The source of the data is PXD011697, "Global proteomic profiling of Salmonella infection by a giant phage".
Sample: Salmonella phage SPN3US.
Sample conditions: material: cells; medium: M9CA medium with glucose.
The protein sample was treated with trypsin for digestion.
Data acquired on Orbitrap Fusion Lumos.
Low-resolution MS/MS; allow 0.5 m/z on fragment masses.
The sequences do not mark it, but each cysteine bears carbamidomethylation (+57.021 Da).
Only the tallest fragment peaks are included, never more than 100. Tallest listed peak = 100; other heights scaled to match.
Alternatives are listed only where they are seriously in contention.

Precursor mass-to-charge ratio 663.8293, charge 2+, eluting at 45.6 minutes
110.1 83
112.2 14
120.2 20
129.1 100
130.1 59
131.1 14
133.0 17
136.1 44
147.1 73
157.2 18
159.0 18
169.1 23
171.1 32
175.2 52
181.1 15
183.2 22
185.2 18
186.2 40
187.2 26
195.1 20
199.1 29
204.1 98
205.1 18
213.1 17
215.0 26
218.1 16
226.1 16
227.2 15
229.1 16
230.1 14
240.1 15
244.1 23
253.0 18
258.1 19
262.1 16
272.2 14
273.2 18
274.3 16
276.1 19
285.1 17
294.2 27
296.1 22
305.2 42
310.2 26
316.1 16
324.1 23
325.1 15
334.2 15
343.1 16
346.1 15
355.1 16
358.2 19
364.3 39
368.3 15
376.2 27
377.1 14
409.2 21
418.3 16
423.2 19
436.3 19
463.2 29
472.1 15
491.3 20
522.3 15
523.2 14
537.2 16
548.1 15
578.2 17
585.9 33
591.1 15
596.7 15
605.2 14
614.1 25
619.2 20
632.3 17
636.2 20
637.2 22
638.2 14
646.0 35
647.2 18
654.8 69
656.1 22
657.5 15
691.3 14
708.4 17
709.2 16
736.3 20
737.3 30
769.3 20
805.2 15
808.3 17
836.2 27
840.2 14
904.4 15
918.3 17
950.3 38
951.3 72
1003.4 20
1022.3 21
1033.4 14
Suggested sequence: VGHDLNLDVCGK
Confidence: 0.99
Modified residues: only the fixed ones; Formula: C55H91N17O19S; Precursor mass error: +3.2 ppm; Share of listed intensity explained: 31%; Bonds covered: 10 of 11; Neutral mass: 1325.644 Da; Cleavage: one end was not made by the enzyme; Stretches of unproven order: V1-G2
Annotation: 129.1 (a2+) | 204.1 (y2+) | 110.1 (immonium H) | 147.1 (y1+) | 654.8 (p-H2O++) | 186.2 (y2-H2O+) | 364.3 (y3+) | 585.9 (y10++) | 463.2 (y4+) | 294.2 (b3+) | 409.2 (b4+) | 636.2 (b6+) | 619.2 (b6-NH3+) | 276.1 (b3-H2O+) | 157.2 (b2+) | 578.2 (y5+) | 346.1 (y3-H2O+ or y6++) | 522.3 (b5+) | 691.3 (y6+)